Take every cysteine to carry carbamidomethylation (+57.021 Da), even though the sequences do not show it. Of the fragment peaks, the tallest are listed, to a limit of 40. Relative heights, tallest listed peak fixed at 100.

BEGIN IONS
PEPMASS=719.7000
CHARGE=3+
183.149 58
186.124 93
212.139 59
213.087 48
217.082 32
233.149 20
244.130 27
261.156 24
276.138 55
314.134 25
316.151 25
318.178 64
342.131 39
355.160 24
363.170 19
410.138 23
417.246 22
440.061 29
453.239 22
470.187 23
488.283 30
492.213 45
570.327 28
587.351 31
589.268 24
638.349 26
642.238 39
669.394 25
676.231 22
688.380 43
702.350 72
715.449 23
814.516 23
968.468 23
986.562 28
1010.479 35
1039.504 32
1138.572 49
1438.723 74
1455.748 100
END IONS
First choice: M(ox)KSEPIPDEQGDVKVAVGKN - 0.99
Stretches of unproven order: M1-K2, P7-Q10, G11-D12, K19-N20
Peak identities: 1455.75 y14, 186.12 internal-GK, 1438.72 y14-NH3, 702.35 b6, 318.18 y3, 212.14 b2-CH4SO, 276.14 b2, 213.09 internal-PD, 492.21 b4, 642.24 internal-PDEQGD, 342.13 internal-PDE, 217.08 internal-SE, 587.35 y6, 488.28 y5, 570.33 y6-NH3, 986.56 y10, 244.13 y2-NH3, 638.35 b6-CH4SO, 314.13 internal-SEP, 589.27 b5, 261.16 y2, 470.19 internal-PDEQ, 814.52 y8, 715.45 y7, 417.25 y4, 363.17 b3

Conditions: Sample from Caenorhabditis elegans. Sample details: strain: syp-4::ha(ie29); gfp::cosa-1(meIs8); genotype: HA-tagged SYP-4, GFP-tagged COSA-1; material: meiotic nuclei from germline; time: young adult (48 hours after L1); medium: peptone-enriched nematode growth medium with E. coli OP50; treatment: bait: anti-HA antibody (SYP-4::HA); extract: anti-HA immunoprecipitation, in-gel digestion. Cleaved with chymotrypsin.